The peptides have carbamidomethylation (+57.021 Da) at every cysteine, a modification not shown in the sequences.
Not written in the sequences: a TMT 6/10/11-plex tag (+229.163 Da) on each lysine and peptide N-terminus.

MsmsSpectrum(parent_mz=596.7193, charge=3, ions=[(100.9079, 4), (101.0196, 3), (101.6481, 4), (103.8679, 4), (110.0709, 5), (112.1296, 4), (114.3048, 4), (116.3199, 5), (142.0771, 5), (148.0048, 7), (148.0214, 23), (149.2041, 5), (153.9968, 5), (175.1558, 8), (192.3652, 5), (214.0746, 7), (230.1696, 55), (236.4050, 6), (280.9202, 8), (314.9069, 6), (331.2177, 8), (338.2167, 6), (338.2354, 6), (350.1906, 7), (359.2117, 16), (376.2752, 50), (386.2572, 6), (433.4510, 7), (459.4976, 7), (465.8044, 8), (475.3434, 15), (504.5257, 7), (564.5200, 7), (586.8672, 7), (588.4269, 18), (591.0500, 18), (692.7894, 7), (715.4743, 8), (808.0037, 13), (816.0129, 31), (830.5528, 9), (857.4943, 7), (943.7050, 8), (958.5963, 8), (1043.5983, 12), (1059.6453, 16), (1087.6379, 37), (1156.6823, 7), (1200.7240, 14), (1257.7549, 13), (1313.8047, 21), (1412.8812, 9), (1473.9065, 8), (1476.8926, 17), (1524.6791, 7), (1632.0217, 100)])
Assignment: ELKEELLVK
Match confidence: 99%
Modifications: only the fixed ones
Molecular formula: C74[13C]12H149N14[15N]3O22
Share of listed intensity explained: 40%
Bonds covered: 6 of 8
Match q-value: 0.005
Organism: Mus musculus
Measured neutral mass: 1787.136 Da
Order taken from the database: L2-E4
Ions assigned: 230.1696 [whole tag]; 331.2177 [a1]; 359.2117 [b1]; 376.2752 [y1]; 475.3434 [y2]; 588.4269 [y3]; 715.4743 [y8²⁺]; 830.5528 [y5]; 958.5963 [b4]; 1059.6453 [a5]; 1087.6379 [b5]; 1200.7240 [b6]; 1313.8047 [b7]; 1412.8812 [b8]

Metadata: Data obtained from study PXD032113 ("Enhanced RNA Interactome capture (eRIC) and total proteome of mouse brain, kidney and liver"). Organism of origin: Mus musculus. Organ cryosections UV-crosslinked (254 nm) or not, lysed, poly(A) RNPs captured on LNA2.T beads and RNase-eluted; SP3 digestion, TMT10plex labelling, high-pH fractionation; nano-LC C18 on Orbitrap Fusion Lumos, positive DDA. The sample: strain: C57BL/6J; genotype: wild type. The proteins underwent trypsin digestion. For these measurements the instrument was Orbitrap Fusion Lumos.